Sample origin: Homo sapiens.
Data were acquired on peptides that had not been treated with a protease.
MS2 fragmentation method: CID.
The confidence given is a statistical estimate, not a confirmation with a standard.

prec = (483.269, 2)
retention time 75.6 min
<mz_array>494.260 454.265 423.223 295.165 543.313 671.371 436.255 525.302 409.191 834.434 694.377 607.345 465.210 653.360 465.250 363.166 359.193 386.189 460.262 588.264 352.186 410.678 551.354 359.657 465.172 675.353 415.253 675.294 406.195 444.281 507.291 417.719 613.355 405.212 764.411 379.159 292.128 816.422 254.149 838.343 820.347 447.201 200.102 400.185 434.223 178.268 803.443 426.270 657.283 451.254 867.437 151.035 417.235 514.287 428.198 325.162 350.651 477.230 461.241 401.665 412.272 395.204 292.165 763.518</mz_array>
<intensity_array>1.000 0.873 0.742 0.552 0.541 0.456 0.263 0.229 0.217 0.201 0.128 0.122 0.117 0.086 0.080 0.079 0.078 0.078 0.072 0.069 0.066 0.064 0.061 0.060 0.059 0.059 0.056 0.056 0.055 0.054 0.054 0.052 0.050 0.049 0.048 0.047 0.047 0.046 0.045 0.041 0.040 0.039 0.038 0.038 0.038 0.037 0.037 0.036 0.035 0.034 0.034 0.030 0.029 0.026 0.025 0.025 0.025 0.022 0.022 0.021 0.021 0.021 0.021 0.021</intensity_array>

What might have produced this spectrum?
ASISLAQYL
Posterior probability: 99%
Lower-ranked matches: none close

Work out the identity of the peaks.
200.102 → int AQ
254.149 → b3-H2O
292.128 → int QY
295.165 → y2
359.193 → b4
363.166 → int AQY
405.212 → y3-H2O
406.195 → y3-NH3
423.223 → y3
454.265 → b5-H2O
477.230 → y4-NH3
494.260 → y4
525.302 → b6-H2O
543.313 → b6
607.345 → y5
653.360 → b7-H2O
671.371 → b7
694.377 → y6
816.422 → b8-H2O
834.434 → b8

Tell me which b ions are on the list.
b4, b6, b7 and b8.

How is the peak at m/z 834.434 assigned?
Ion: b8. m/z: 834.434. Corresponds to the first 8 residues (ASISLAQY), charge 1+.

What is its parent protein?
Poly(rC)-binding protein 1 (PCBP1, Q15365), residues 334 to 342 (other genes whose proteins hold it: 1).

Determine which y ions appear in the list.
y2, y3, y4, y5 and y6.